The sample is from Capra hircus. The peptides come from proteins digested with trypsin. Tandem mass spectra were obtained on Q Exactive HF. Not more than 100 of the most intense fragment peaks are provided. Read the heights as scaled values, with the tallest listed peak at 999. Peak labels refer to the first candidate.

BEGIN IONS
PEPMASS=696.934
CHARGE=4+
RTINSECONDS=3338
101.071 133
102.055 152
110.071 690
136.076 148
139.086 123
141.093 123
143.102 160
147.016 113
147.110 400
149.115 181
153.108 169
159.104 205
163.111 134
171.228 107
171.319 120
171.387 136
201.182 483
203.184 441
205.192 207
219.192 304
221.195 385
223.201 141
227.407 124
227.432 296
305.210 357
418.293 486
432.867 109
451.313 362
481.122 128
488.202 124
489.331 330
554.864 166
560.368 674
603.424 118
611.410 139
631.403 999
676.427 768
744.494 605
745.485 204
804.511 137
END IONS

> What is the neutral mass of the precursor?
2783.707 Da, where the mass equals 4 times (m/z − 1.00728).

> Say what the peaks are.
451.313 [y(1)] | 676.427 [y(4)] | 554.864 [y(5) 2+] | 611.410 [y(6) 2+] | 418.293 [b(1)] | 489.331 [b(2)] | 560.368 [b(3)] | 631.403 [b(4)] | 744.494 [b(5)] | 101.071 [immonium Q] | 110.071 [immonium H] | 305.210 [whole tag]

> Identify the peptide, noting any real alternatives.
(+304.21)-LAAAILGGVDQIHIK(+304.21)PGAK(+304.21) [confident, 99%]

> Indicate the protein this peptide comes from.
Fibrillarin (FBL, A0A452FJT7), residues 156 to 174.

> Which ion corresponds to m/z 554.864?
What appears at m/z 554.864 is y(5) 2+, namely the last 5 residues (KPGAK), charge 2+.